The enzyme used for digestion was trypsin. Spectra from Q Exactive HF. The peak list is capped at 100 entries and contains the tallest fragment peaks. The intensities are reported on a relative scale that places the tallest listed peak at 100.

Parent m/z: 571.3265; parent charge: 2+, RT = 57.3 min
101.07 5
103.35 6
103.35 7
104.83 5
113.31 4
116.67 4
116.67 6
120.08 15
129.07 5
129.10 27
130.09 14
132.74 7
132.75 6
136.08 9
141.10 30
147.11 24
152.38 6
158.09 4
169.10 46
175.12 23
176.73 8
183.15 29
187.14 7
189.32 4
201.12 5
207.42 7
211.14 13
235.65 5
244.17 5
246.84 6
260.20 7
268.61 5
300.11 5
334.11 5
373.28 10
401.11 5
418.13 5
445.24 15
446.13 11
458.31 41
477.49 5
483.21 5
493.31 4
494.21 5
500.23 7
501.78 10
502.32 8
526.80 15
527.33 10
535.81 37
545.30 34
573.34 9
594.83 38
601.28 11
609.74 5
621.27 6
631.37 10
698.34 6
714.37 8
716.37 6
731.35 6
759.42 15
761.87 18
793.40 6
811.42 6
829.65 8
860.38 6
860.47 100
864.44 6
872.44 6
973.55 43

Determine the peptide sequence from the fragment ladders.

With m/z 571.3265 and charge 2+, the precursor has a neutral mass of 1140.638 Da.

y ladder, read from the C-terminal end, beginning with water plus a proton (19.018):
y1 147.11: +128.09 = K
y2 260.20: +113.09 = L/I
y3 373.28: +113.08 = L/I
y4 502.32: +129.04 = E
y5 631.37: +129.05 = E
y6 759.42: +128.05 = Q
y7 860.47: +101.05 = T
y8 973.55: +113.08 = L/I
Last y ion to MH+: 168.10 = a gap, perhaps A + P

The steps fix [168.10 Da]LTQEELLK, where a mass stands for residues that they leave open. Read L as L or I.

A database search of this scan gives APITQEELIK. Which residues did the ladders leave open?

- AP: calculated 168.090, observed 168.10
Total: 1140.639 Da calculated, 1140.638 Da from the precursor.

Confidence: very strong, 99%
Fragment assignments: y7 at 860.47, b2 at 169.10, y8 at 973.55, y9(2+) at 535.81, a2 at 141.10, int(PI-CO) at 183.15, y1-H2O at 129.10, y1 at 147.11, y6 at 759.42, y9-H2O(2+) at 526.80, y1-NH3 at 130.09, int(PI) at 211.14, y3 at 373.28, y5 at 631.37, y4 at 502.32, y2 at 260.20, int(QEEL) at 500.23, int(PITQEE) at 698.34, b8-H2O at 864.44, immonium Q at 101.07